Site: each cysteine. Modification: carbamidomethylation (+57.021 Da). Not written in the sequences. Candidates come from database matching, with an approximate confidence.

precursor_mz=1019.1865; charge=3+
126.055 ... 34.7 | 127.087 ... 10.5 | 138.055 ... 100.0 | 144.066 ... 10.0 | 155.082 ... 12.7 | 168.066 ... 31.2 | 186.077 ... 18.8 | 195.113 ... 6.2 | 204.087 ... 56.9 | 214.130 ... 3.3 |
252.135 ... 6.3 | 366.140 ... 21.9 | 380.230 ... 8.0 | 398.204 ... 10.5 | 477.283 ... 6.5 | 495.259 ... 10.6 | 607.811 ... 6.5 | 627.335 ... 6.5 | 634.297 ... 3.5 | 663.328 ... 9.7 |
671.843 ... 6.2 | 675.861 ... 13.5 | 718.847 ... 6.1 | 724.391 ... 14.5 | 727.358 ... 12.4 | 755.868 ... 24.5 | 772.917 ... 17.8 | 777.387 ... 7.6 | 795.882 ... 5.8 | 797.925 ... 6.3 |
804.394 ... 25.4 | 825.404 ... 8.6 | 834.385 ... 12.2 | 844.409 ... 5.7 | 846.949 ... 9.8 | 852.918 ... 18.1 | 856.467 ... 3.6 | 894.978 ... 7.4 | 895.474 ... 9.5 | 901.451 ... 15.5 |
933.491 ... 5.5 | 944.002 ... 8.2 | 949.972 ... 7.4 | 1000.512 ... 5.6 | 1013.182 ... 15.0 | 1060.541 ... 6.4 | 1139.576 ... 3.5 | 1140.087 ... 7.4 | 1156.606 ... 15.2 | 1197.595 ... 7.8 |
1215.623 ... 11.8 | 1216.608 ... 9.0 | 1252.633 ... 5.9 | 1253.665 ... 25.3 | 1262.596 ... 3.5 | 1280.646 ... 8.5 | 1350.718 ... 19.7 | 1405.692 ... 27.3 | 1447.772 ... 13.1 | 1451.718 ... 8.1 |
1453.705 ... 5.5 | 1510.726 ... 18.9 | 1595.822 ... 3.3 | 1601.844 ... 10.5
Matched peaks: 398.20 y4, 495.26 y5 +P, 777.39 y8 +PQG, 1156.61 y12, 1253.67 y13 +P, 627.34 y13++, 1350.72 y14 +P, 675.86 y14++, 1447.77 y15 +P, 724.39 y15++, 772.92 y16++ +P, 1601.84 y17 +G, 214.13 b2 +GR, 1060.54 b11, 1197.60 b12 +H, 663.33 b13++ +Q, 1453.71 b14 +Q, 727.36 b14++, 1510.73 b15 +G, 755.87 b15++, 804.39 b16++ +P, 852.92 b17++ +P, 901.45 b18++ +P, 949.97 b19++ +P, 1139.58 b23++, 1280.65 b26++ +PQG, 718.85 b14-NH3++, 795.88 b16-NH3++, 844.41 b17-NH3++, 1013.18 precursor-NH3+++, 127.09 GP-CO internal, 155.08 GP internal, 195.11 PP internal, 252.14 GPP internal, 380.23 PPGK internal, 477.28 PPPGK internal, 1140.09 b23++ 13C
Putative peptide: GRPQGPPQQGGHQQGPPPPPPGKPQGPPPQG via the M+1 peak [fairly high, 90%]
Calculated monoisotopic mass: 3053.5332 Da | Share of listed intensity explained: 49% | Backbone bonds with an ion: 13 of 30 | Source protein: Salivary acidic proline-rich phosphoprotein 1/2 (PRH1, P02810) | Taxon: Homo sapiens | Measured neutral mass: 3054.538 Da (M+1 peak)

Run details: Sampled organism(s): Homo sapiens. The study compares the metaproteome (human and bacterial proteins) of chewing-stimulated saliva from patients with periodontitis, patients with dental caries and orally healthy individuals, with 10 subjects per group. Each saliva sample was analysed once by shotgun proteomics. Conditions of this sample: material: stimulated saliva; extract: LysC and trypsin digest; method: nano-LC C18 reversed phase, Q Exactive HF, top12 DDA HCD. Fragmentation technique: HCD.